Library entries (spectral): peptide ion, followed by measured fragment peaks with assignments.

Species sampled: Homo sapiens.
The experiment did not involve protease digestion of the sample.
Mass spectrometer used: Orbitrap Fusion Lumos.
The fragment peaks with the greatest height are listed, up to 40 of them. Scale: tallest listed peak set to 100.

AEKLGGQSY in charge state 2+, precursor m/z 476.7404
120.081	13	?
129.102	74	?
136.076	40	Imm-Y
155.081	11	?
165.054	21	?
173.092	47	a(2)
182.081	68	y(1)
201.087	29	b(2)
269.113	53	y(2)
442.266	15	b(4)
470.926	9	?
484.287	14	?
531.333	20	?
531.666	18	?
569.674	13	?
570.008	11	?
571.321	14	?
602.697	20	?
603.032	20	?
603.365	9	?
624.296	9	y(6)
655.390	17	?
684.366	39	b(7)
707.383	10	?
726.373	9	?
735.369	22	y(7)-NH3
752.392	100	y(7)
771.397	37	b(8)
774.457	13	?
802.451	16	?
804.437	60	?
881.432	20	y(8)
931.553	39	?
933.523	30	?
943.564	16	?
951.503	63	?
952.067	19	?
1111.610	10	?
1169.651	15	?
1298.695	40	?
Certainty: 0.99

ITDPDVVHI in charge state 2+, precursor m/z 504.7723
120.081	6	?
129.102	14	?
142.123	7	?
166.086	4	?
187.144	26	a(2)
197.128	5	b(2)-H2O
213.087	5	internal DP
215.139	17	b(2)
223.107	4	?
231.097	7	?
241.081	6	?
269.160	31	y(2)
310.103	3	?
312.155	12	b(3)-H2O
328.113	7	internal DPD
330.165	4	b(3)
353.145	3	?
368.228	10	y(3)
381.140	5	?
399.150	4	?
400.665	5	?
423.668	10	?
427.181	4	internal DPDV
467.297	5	y(4)
478.276	21	?
526.250	5	?
548.282	11	internal PDVVH
582.324	6	y(5)
591.360	25	?
662.399	13	?
663.309	8	?
668.335	6	?
679.377	100	y(6)
749.430	40	?
764.357	6	?
776.391	6	y(7)-H2O
794.404	57	y(7)
824.427	3	?
895.451	49	y(8)
905.433	4	?
Certainty: 0.99

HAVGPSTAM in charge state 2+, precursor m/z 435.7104
104.053	15	Imm-M
110.071	12	Imm-H
132.102	2	?
133.032	18	?
145.097	4	internal TA-CO
150.058	80	y(1)
173.092	7	internal TA
175.090	3	?
181.108	7	a(2)
209.103	33	b(2)
221.095	26	y(2)
266.137	8	b(6)-H2O++
290.161	14	b(3)-H2O
308.173	20	b(3)
318.228	4	?
351.176	5	?
365.192	63	b(4)
406.208	5	?
462.245	13	b(5)
513.259	2	?
531.266	44	b(6)-H2O
549.275	17	b(6)
551.255	5	?
586.308	8	?
588.287	2	?
604.319	5	?
606.299	6	?
614.303	86	?
622.338	10	?
632.314	100	b(7)-H2O
650.324	39	b(7)
657.345	39	?
657.402	2	?
675.357	5	?
677.332	2	?
685.338	3	?
685.400	2	?
693.367	15	a(8)
703.350	20	b(8)-H2O
721.362	24	b(8)
Certainty: 0.99

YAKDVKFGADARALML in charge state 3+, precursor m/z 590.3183
104.053	2	Imm-M
116.070	2	?
120.081	10	Imm-F
129.102	30	?
132.102	8	y(1)
136.076	25	Imm-Y
149.050	4	?
207.113	17	a(2)
226.118	3	?
235.107	6	b(2)
244.128	3	internal KD
263.141	5	y(2)
343.197	2	internal KDV
372.186	2	?
417.728	3	b(7)-H2O++
478.229	8	b(4)
502.941	6	?
577.296	2	b(5)
672.375	2	?
674.401	16	y(6)
697.364	2	b(13)++
702.380	3	?
738.896	2	?
740.410	3	?
746.417	2	?
789.426	7	y(7)
802.418	3	?
860.464	9	y(8)
917.488	35	y(9)
963.461	3	?
983.469	2	?
1064.552	29	y(10)
1291.718	5	y(12)
1406.738	22	y(13)
1478.812	6	a(14)
1506.807	37	b(14)
1534.841	50	y(14)
1605.873	31	y(15)
1637.850	27	b(15)
1768.932	100	prec
Certainty: 0.99

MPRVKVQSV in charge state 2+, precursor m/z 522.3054
205.118	1	y(2)
315.165	1	y(3)-H2O
612.365	2	b(5)
691.424	2	?
693.421	3	b(6)-H2O
711.432	3	b(6)
723.395	3	?
794.468	2	?
804.453	1	?
822.462	5	b(7)-NH3
839.491	5	b(7)
908.511	3	b(8)-H2O
912.560	3	y(8)
926.521	5	b(8)
944.531	8	?
997.595	2	?
1025.576	6	?
1043.599	100	prec
Certainty: 0.99